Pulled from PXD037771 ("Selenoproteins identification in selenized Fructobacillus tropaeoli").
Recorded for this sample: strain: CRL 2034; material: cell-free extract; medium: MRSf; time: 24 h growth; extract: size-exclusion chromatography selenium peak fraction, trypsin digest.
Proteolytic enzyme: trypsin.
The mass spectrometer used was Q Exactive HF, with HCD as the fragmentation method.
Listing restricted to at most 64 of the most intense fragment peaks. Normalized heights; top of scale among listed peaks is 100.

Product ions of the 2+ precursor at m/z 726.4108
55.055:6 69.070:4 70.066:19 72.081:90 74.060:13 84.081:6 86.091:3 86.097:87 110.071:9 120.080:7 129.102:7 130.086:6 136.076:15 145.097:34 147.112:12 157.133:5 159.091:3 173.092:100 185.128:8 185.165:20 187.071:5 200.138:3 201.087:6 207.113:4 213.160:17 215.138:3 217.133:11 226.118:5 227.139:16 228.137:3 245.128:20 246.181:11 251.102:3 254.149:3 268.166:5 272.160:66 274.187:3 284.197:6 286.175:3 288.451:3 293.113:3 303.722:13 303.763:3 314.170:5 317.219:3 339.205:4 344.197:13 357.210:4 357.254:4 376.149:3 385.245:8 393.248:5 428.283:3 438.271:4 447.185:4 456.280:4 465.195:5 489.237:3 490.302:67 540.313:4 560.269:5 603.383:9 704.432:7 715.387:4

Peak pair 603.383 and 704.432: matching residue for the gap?
The separation is 101.049, consistent with threonine (T) at residue mass 101.048.

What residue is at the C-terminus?
Lysine (K).

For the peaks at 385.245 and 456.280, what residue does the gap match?
Observed difference: 71.035. Matching residue: alanine (A). Residue mass: 71.037.

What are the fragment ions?
70.066: Imm-P; 72.081: Imm-V; 74.060: a1; 84.081: Imm-K-NH3; 86.097: Imm-L/I; 120.080: Imm-F; 129.102: y1-H2O; 130.086: y1-NH3; 136.076: Imm-Y; 145.097: a2; 147.112: y1; 157.133: int LA-CO; 173.092: b2; 185.128: int LA; 185.165: int VL-CO; 201.087: int AE; 213.160: int VL; 215.138: int TL; 217.133: int PF-CO; 245.128: int PF; 246.181: y2; 254.149: b3-H2O; 272.160: b3; 284.197: int AVL; 293.113: int EY; 314.170: int LAE; 344.197: int PFV; 385.245: b4; 393.248: y3; 428.283: a5; 438.271: b5-H2O; 456.280: b5; 465.195: int AEYT; 490.302: y4; 603.383: y5; 704.432: y6

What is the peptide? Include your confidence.
TAVLAEYTLPFVK - high, 99%

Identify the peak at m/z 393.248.
What appears at m/z 393.248 is y3, namely the last 3 residues (FVK), charge 1+.

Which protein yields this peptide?
Ribosomal RNA small subunit methyltransferase G (rsmG, A0ABM9N0E5), residues 156 to 168 (not unique: other genes encoding it, 1).

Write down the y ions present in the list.
y1, y2, y3, y4, y5 and y6.

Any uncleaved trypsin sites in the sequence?
No.